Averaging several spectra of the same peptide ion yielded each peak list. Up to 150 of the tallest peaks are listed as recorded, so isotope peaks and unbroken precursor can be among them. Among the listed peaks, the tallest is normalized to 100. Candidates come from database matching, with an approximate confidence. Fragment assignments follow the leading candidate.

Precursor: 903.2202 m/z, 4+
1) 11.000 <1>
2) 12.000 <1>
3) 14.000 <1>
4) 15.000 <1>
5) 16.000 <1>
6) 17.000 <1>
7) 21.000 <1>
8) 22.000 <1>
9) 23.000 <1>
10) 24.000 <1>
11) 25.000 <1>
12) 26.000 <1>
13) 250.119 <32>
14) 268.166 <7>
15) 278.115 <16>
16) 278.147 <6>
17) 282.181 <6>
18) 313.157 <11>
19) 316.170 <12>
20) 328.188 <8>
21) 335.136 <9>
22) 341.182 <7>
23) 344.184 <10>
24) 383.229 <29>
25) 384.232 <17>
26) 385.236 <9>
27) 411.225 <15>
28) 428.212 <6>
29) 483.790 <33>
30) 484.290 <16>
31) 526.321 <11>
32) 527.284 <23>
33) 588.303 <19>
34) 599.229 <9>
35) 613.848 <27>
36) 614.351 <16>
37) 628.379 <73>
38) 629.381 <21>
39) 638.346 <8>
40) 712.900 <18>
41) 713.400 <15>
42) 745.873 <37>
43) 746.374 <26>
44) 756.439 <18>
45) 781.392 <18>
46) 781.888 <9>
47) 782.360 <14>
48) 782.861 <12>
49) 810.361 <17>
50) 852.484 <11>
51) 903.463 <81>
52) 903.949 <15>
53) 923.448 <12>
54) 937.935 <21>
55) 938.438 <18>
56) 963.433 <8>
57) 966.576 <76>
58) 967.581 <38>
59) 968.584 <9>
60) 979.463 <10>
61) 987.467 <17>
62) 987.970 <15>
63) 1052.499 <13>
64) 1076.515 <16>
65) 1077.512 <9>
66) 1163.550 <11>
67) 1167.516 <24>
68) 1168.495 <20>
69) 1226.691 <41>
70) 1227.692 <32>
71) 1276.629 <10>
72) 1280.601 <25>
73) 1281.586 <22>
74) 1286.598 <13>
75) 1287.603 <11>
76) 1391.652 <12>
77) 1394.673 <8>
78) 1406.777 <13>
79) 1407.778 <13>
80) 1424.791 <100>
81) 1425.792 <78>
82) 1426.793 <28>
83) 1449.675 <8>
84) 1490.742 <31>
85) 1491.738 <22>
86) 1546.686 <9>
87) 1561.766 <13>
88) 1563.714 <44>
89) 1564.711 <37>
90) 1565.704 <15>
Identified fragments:
  628.38 y6
  756.44 y7
  966.58 y9
  483.79 y9^2
  1226.69 y11
  613.85 y11^2
  1424.79 y13
  712.90 y13^2
  278.12 b2
  335.14 b3
  963.43 b8
  1076.52 b9
  1163.55 b10
  1276.63 b11
  1391.65 b12
  1563.71 b14
  782.36 b14^2
  937.94 b17^2
  987.47 b18^2
  1406.78 y13-18
  1546.69 b14-17
  250.12 a2
  328.19 internal-DVL
  341.18 internal-PGSV
  411.23 internal-PVDV
  484.29 y9^2+i
  614.35 y11^2+i
  629.38 y6+i
  713.40 y13^2+i
  782.86 b14^2+i
  938.44 b17^2+i
  967.58 y9+i
  968.58 y9+2i
  987.97 b18^2+i
  1077.51 b9+i
  1227.69 y11+i
  1407.78 y13-18+i
  1425.79 y13+i
  1426.79 y13+2i
  1564.71 b14+i
  1565.70 b14+2i
Rank 1: NYGYINHTLSLDGDPVDVLVPTPYPLQPGSVIR 90%
Molecular formula: C165H253N41O50; Protein match: Inorganic pyrophosphatase (ppa, P0A7A9); Protein positions: 55-87; Protein's organism: Escherichia coli; Residues the ladder does not order: N1-Y2, Y4-T8, G13-D14, P15-D17, L19-V20, P21-T22, P23-Y24, P25-L26, P28-R33

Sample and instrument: The sample originates from Escherichia coli. Ion dissociation was performed by HCD.